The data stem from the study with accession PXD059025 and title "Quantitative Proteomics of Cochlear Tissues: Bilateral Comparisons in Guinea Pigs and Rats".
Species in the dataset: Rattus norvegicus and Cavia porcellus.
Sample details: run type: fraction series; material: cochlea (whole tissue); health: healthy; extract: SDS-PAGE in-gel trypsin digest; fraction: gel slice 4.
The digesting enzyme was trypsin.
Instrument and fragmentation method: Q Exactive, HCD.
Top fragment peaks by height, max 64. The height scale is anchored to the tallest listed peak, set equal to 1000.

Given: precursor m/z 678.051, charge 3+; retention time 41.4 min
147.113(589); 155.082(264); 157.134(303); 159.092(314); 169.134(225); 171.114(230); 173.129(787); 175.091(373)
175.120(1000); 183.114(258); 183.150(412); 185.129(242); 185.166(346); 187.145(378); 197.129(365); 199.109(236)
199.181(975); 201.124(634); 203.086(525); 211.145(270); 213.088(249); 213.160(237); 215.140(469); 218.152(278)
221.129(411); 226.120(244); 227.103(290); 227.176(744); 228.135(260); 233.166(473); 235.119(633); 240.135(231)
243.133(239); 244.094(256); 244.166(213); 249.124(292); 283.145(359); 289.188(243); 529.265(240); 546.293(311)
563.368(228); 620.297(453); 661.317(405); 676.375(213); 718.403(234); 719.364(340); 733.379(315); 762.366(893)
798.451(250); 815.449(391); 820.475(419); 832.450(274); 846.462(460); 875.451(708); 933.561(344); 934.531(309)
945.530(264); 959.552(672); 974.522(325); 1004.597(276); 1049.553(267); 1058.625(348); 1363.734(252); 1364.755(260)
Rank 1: LLLPHWAQVVLTDQEAAK
Confidence: almost certain, 99%
Modified residues: none
Matched intensity: 35%
Backbone bonds with an ion: 10 of 17
Source protein: Glucosylceramidase (GBA1, H0V090)
Location: 305-322
Protein's organism: Cavia porcellus
Precursor neutral mass: 2031.131 Da
Residues the ladder does not order: L3-Q8, Q14-E15
Matched peaks: 147.113 y1; 159.092 imm. W; 199.181 a2; 201.124 y2-NH3; 218.152 y2; 227.176 b2; 289.188 y3; 529.265 y5-NH3; 546.293 y5; 620.297 internal PHWAQ; 661.317 y6; 719.364 internal PHWAQV; 762.366 y7; 875.451 y8; 959.552 b8; 974.522 y9; 1058.625 b9